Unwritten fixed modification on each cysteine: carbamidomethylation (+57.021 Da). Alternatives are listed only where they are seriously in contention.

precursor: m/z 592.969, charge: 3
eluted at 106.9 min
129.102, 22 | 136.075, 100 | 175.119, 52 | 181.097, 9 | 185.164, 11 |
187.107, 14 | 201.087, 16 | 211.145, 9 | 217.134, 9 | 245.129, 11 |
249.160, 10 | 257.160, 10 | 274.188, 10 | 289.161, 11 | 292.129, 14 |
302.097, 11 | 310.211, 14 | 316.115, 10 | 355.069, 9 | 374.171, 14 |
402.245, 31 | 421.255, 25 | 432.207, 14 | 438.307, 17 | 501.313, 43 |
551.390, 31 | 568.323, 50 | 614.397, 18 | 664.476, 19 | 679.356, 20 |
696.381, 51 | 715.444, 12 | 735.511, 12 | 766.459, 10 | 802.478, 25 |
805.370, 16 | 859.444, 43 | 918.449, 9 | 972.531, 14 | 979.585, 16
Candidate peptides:
  DKTSPFELYQFFVR	0.99
Calculated monoisotopic mass: 1775.8883 Da
Matched intensity: 55%
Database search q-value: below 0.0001
Taxon: Homo sapiens
Explained peaks: 136.075 Y immonium, 175.119 y1, 696.381 y5, 568.323 y4, 859.444 y6, 421.255 y3, 679.356 y5-17, 805.370 b7, 292.129 int. YQ, 374.171 int. PFE, 432.207 b4, 972.531 y7, 245.129 int. PF, 257.160 y2-17, 274.188 y2, 217.134 int. PF-28, 918.449 b8

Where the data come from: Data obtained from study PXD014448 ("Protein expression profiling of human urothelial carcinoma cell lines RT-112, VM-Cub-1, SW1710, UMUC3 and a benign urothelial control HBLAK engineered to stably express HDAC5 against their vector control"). Sample from Homo sapiens. Conditions of this sample: strain: UM-UC-3; material: cultured cells; genotype: empty vector control; health: urothelial carcinoma; medium: DMEM GlutaMAX with 10% fetal calf serum. The proteins had been digested by trypsin. Measured on Q Exactive (HCD).